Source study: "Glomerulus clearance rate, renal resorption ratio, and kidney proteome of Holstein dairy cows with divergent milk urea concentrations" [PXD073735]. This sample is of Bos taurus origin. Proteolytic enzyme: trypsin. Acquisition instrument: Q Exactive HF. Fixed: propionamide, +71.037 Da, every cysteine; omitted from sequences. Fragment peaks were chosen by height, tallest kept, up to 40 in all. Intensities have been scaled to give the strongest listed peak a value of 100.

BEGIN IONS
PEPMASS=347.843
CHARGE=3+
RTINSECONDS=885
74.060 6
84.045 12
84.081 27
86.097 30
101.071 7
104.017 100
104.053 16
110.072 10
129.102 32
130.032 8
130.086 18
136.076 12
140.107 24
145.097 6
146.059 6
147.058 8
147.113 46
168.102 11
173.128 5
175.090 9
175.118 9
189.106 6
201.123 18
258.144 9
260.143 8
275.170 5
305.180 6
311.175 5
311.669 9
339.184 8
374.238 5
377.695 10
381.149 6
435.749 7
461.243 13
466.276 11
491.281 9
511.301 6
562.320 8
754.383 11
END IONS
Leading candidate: CLDQHVQK
Probability: 99%
PTMs: only the fixed ones; Elemental formula: C43H72N14O14S; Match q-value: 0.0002; Neutral mass: 1040.507 Da; Order taken from the database: C1-L2, D3-Q4
Marked peaks: 74.060 [y1 2+], 84.045 [imm(Q-NH3)], 84.081 [imm(K-NH3)], 86.097 [imm(L/I)], 101.071 [imm(Q)], 110.072 [imm(H)], 129.102 [y1-H2O], 130.086 [y1-NH3], 147.058 [a1], 147.113 [y1], 258.144 [y2-NH3], 260.143 [a2], 275.170 [y2], 311.669 [y5-NH3 2+], 374.238 [y3], 377.695 [y6 2+], 381.149 [int. DQH], 511.301 [y4], 754.383 [y6]